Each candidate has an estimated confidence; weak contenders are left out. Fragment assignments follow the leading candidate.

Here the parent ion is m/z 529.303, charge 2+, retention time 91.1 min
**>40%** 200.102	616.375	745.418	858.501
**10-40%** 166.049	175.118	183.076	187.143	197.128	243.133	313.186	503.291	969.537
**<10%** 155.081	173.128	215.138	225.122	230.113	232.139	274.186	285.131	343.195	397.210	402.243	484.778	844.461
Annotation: y_1 +R 175.12, y_2 +V 274.19, y_3 +Q 402.24, y_4 +T 503.29, y_5 +L 616.38, y_6 +E 745.42, y_7 +L 858.50, b_2 +AQ 200.10, b_3 +L 313.19, y_8-NH3 969.54, y_8-H2O^2 484.78, b_2-NH3 183.08, internal LT-CO 187.14, internal LT-H2O 197.13, internal LT 215.14, internal LE-H2O 225.12, internal TQ 230.11, internal LE 243.13, internal LTQ 343.20
Plausible peptides:
  AQLELTQVR 99%
Formula: C45H80N14O15
Explained intensity: 94%
Bond coverage: 7 of 8
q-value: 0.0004
Residues whose order the peaks leave open: A1-Q2

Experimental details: Recorded for this sample: organism: Trichodesmium; material: colonies of mixed morphology; setting: open ocean surface, subtropical Atlantic; extract: SDS protein extract, tryptic digest. The peptides result from digestion with trypsin. Spectra were acquired on Q Exactive HF.